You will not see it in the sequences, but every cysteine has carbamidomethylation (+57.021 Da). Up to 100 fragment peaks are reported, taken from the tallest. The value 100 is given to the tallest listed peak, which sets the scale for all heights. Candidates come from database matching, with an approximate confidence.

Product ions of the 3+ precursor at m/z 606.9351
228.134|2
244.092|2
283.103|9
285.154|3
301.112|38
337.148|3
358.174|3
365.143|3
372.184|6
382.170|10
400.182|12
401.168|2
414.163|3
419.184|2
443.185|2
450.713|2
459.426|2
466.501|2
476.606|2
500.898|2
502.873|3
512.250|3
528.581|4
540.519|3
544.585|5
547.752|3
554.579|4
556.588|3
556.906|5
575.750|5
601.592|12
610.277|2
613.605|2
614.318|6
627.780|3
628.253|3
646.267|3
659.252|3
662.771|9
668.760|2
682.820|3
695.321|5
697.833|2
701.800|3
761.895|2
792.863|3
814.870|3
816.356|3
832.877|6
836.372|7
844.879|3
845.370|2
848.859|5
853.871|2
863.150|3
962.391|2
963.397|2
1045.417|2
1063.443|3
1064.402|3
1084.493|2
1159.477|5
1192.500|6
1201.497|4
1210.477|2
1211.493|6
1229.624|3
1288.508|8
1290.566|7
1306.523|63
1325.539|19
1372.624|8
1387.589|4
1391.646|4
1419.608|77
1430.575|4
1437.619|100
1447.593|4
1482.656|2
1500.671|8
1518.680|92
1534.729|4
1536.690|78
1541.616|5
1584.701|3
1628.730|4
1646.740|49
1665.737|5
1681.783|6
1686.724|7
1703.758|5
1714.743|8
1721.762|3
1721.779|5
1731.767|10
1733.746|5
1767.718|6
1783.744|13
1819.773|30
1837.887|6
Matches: no confident match

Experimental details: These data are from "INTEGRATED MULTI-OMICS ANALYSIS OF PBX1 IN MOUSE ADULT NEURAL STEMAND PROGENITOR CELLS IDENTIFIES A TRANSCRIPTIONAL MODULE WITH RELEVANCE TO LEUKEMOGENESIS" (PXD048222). This sample is of Mus musculus origin. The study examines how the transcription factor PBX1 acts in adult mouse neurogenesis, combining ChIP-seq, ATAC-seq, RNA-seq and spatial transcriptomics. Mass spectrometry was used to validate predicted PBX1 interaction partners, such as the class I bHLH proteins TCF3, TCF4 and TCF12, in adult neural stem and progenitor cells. The sample was digested using trypsin. The instrument in this experiment was timsTOF Pro 2. The software merged each recognised isotope cluster into one peak at charge 1.